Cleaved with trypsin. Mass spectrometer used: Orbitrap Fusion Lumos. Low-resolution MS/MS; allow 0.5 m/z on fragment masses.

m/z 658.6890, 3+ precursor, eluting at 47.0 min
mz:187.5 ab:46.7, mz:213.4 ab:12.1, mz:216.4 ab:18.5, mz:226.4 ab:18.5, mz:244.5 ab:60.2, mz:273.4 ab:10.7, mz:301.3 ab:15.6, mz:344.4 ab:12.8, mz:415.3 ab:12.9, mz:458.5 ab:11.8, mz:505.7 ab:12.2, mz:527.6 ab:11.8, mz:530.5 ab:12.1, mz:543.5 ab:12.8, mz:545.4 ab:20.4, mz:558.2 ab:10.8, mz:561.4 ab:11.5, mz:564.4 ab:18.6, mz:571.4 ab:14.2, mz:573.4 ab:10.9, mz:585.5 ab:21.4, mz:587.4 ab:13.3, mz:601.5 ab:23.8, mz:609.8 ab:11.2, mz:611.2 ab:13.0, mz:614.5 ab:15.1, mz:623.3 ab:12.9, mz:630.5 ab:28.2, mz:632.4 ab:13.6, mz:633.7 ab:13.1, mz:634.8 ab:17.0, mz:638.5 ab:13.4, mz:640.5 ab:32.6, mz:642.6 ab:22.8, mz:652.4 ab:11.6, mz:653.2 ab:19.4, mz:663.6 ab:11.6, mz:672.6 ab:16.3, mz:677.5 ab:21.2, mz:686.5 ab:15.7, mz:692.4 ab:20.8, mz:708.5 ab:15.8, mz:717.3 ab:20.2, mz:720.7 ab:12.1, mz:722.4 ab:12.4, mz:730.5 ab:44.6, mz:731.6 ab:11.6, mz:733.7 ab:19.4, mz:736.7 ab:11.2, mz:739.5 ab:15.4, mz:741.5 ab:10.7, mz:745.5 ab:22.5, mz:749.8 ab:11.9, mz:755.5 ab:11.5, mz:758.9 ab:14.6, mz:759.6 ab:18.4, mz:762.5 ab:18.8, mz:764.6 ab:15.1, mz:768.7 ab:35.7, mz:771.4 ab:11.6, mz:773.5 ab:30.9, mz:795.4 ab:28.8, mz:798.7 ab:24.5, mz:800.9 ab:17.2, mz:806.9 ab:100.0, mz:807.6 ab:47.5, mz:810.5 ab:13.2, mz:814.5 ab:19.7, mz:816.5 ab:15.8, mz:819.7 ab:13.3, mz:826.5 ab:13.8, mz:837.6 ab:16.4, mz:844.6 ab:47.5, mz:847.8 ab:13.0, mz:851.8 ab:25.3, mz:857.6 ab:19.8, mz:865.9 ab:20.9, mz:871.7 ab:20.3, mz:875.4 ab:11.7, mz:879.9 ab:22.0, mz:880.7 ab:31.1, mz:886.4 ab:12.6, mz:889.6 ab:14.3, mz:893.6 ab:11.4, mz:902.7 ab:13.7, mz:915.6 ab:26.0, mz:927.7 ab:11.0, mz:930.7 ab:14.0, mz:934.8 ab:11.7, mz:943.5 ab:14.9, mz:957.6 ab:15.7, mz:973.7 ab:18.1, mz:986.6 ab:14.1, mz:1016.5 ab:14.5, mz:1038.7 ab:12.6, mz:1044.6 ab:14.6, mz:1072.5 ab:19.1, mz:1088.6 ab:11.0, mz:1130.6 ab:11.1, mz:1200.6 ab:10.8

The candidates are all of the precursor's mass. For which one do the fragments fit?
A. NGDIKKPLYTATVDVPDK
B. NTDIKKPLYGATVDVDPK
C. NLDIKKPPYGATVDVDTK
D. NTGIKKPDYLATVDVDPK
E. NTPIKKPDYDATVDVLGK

NTGIKKPDYLATVDVDPK (D). The matched b and y ions number 11 for A, 14 for B, 3 for C, 21 for D and 8 for E.

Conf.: 0.99
Identified fragments: [(244.5, "y2"), (273.4, "b3"), (458.5, "y4"), (573.4, "y5"), (601.5, "b11++"), (642.6, "b6"), (652.4, "b12++"), (672.6, "y6"), (739.5, "b7"), (773.5, "y7"), (795.4, "y14++"), (837.6, "b8-NH3"), (844.6, "y8"), (851.8, "y15++"), (930.7, "y17++"), (957.6, "y9")]